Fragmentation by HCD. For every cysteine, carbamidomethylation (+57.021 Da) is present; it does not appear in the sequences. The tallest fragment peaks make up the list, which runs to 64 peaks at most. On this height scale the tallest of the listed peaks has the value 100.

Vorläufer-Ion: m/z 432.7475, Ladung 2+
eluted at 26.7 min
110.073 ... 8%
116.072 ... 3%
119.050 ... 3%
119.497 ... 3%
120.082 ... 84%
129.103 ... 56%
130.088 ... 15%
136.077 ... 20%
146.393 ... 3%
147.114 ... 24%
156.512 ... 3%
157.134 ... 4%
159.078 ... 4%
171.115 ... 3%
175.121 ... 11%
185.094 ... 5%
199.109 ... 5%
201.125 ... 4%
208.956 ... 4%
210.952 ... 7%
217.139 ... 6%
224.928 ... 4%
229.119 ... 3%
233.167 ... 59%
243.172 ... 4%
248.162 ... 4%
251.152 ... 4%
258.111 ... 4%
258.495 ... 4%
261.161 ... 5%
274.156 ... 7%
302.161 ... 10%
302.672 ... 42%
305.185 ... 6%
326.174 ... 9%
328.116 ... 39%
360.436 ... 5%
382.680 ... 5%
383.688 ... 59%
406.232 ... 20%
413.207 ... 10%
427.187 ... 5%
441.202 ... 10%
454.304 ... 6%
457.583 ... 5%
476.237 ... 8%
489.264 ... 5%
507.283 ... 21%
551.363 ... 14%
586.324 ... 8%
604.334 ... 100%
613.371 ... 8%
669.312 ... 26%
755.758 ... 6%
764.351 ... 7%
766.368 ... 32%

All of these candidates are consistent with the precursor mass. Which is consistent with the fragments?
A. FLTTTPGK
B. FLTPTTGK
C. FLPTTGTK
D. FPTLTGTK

Choose C, FLPTTGTK.

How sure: confident
Matched peaks: 604.334 y6 | 120.082 imm F | 233.167 a2 | 129.103 y1-H2O | 302.672 y6 2+ | 147.114 y1 | 507.283 y5 | 406.232 y4 | 130.088 y1-NH3 | 586.324 y6-H2O | 305.185 y3 | 261.161 b2 | 199.109 internal-PT | 489.264 y5-H2O | 248.162 y2 | 159.078 internal-TG | 171.115 internal-PT-CO